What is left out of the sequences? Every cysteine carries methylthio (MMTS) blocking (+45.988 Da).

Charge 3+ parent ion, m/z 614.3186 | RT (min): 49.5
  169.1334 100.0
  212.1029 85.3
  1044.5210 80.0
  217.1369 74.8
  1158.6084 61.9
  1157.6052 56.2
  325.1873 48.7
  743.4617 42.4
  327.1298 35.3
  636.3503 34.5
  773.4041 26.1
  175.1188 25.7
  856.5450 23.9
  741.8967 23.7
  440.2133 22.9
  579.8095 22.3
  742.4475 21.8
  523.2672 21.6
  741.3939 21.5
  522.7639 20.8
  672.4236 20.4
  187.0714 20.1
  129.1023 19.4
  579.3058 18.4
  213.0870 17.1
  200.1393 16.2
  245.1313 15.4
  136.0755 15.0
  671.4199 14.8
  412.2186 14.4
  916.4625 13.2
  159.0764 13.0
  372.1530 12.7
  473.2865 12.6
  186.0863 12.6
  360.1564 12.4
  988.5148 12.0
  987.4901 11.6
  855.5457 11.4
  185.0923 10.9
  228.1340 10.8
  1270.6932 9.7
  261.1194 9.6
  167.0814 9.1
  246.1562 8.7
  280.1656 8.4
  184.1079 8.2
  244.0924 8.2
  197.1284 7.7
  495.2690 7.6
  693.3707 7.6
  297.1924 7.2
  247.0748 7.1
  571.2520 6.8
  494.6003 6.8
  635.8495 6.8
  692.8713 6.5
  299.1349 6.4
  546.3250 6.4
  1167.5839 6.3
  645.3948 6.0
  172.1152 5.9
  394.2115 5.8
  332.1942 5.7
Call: IMDPNIIGAE[Methyl]HYNIAR
Posterior probability: 0.90
Other contenders: none in contention
Mods: methylation on E10; Molecular formula: C81H129N23O24S; Error: +2.1 ppm; Share of listed intensity explained: 55%; Backbone bonds with an ion: 13 of 15; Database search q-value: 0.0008; From protein: ATP synthase subunit beta (LOC103512041, A0A3Q0J398); Position in protein: 176-191; Precursor neutral mass: 1839.934 Da; Residues whose order the peaks leave open: I1-M2, N13-I14
Identified fragments:
  169.1334 100.0 "?"
  212.1029 85.3 "?"
  1044.5210 80.0 "y9"
  217.1369 74.8 "a2"
  1158.6084 61.9 "y10 iso1"
  1157.6052 56.2 "y10"
  325.1873 48.7 "internal PNI"
  743.4617 42.4 "?"
  327.1298 35.3 "internal DPN"
  636.3503 34.5 "y5"
  773.4041 26.1 "y6"
  175.1188 25.7 "y1"
  856.5450 23.9 "?"
  741.8967 23.7 "y13 2+ iso1"
  440.2133 22.9 "internal DPNI"
  579.8095 22.3 "y10 2+ iso1"
  742.4475 21.8 "?"
  523.2672 21.6 "y9 2+ iso1"
  741.3939 21.5 "y13 2+"
  522.7639 20.8 "y9 2+"
  672.4236 20.4 "?"
  187.0714 20.1 "?"
  129.1023 19.4 "?"
  579.3058 18.4 "y10 2+"
  213.0870 17.1 "?"
  200.1393 16.2 "?"
  245.1313 15.4 "b2"
  136.0755 15.0 "immonium Y"
  671.4199 14.8 "?"
  412.2186 14.4 "?"
  916.4625 13.2 "y7"
  159.0764 13.0 "?"
  372.1530 12.7 "?"
  473.2865 12.6 "y4"
  186.0863 12.6 "?"
  360.1564 12.4 "b3"
  988.5148 12.0 "?"
  987.4901 11.6 "y8"
  855.5457 11.4 "?"
  185.0923 10.9 "?"
  228.1340 10.8 "?"
  1270.6932 9.7 "y11"
  261.1194 9.6 "?"
  167.0814 9.1 "?"
  246.1562 8.7 "y2"
  280.1656 8.4 "?"
  184.1079 8.2 "?"
  244.0924 8.2 "?"
  197.1284 7.7 "?"
  495.2690 7.6 "?"
  693.3707 7.6 "y12 2+ iso1"
  297.1924 7.2 "?"
  247.0748 7.1 "?"
  571.2520 6.8 "b5"
  494.6003 6.8 "y13 3+"
  635.8495 6.8 "y11 2+"
  692.8713 6.5 "y12 2+"
  299.1349 6.4 "?"
  546.3250 6.4 "?"
  1167.5839 6.3 "?"
  645.3948 6.0 "?"
  172.1152 5.9 "?"
  394.2115 5.8 "?"
  332.1942 5.7 "?"

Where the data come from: Species of origin: Diaphorina citri. The proteins were cleaved with trypsin. These spectra were measured on Q Exactive.